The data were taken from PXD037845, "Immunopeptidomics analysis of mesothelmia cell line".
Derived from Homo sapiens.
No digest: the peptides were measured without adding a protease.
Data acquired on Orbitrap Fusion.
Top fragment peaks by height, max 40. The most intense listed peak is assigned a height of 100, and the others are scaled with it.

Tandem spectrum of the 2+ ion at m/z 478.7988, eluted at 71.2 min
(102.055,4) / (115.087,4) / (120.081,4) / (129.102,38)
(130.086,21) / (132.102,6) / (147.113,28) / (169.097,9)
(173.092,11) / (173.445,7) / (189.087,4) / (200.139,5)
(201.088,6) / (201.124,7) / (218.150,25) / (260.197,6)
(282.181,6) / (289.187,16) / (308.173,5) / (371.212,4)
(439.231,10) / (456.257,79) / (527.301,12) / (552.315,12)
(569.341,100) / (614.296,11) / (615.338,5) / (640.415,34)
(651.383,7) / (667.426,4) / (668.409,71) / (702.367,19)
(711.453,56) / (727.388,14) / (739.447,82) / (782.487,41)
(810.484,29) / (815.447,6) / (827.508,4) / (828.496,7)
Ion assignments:
129.10  y1-18
130.09  y1-17
147.11  y1
200.14  y2-18
201.12  y2-17
218.15  y2
289.19  y3
439.23  b4-17
456.26  b4
552.32  b5-17
569.34  b5
640.42  a6
651.38  b6-17
668.41  b6
711.45  a7
739.45  b7
782.49  a8
810.48  b8
Candidate sequences:
1. RALDLVAAK | 0.99
Chemical formula: C42H77N13O12
Monoisotopic mass: 955.5815 Da
Error: +1.7 ppm
Share of listed intensity explained: 81%
Source protein: 26S proteasome non-ATPase regulatory subunit 3 (PSMD3, O43242)